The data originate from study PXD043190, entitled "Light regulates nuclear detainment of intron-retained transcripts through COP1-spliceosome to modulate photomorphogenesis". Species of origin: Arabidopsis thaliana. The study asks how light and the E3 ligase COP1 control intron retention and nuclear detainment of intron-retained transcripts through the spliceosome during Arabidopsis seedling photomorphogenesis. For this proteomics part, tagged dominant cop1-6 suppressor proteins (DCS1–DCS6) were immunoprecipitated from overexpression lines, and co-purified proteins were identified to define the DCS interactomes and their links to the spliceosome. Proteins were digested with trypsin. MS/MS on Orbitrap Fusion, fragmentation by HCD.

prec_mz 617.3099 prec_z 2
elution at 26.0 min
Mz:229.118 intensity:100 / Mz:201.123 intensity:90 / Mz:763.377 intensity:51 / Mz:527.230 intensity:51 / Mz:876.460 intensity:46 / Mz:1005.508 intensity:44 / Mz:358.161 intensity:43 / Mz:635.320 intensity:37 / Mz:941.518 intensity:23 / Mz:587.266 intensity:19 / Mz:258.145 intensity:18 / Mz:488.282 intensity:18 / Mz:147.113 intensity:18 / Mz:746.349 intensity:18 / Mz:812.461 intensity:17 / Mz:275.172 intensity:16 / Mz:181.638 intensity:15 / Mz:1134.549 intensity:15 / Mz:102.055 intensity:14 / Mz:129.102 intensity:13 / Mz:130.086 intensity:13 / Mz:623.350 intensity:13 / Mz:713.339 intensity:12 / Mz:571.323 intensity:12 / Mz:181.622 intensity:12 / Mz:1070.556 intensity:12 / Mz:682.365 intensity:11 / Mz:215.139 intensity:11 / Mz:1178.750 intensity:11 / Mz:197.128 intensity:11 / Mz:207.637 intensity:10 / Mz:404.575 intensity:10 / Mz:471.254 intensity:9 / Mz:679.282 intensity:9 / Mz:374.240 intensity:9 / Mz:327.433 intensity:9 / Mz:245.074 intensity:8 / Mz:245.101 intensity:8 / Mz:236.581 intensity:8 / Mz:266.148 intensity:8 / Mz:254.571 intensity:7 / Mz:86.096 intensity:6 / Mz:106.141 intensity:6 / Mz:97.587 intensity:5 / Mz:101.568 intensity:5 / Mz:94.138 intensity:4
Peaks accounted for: [(147.113, "y1"), (275.172, "y2"), (374.240, "y3"), (488.282, "y4"), (635.320, "y5"), (763.377, "y6"), (876.460, "y7"), (1005.508, "y8"), (1134.549, "y9"), (229.118, "b2"), (358.161, "b3"), (129.102, "y1-H2O"), (130.086, "y1-NH3"), (258.145, "y2-NH3"), (571.323, "y5-CH4SO"), (812.461, "y7-CH4SO"), (201.123, "a2"), (86.096, "imm. L/I"), (102.055, "imm. E")]
Call: VEELQM[+15.9949]NVQK [99%]
Elemental formula: C51H88N14O19S
Monoisotopic mass: 1232.6071 Da
Precursor error: -1.5 ppm
Cleavages seen: 9 of 9
Taxon: Arabidopsis thaliana
Neutral mass: 1232.605 Da
Order taken from the database: none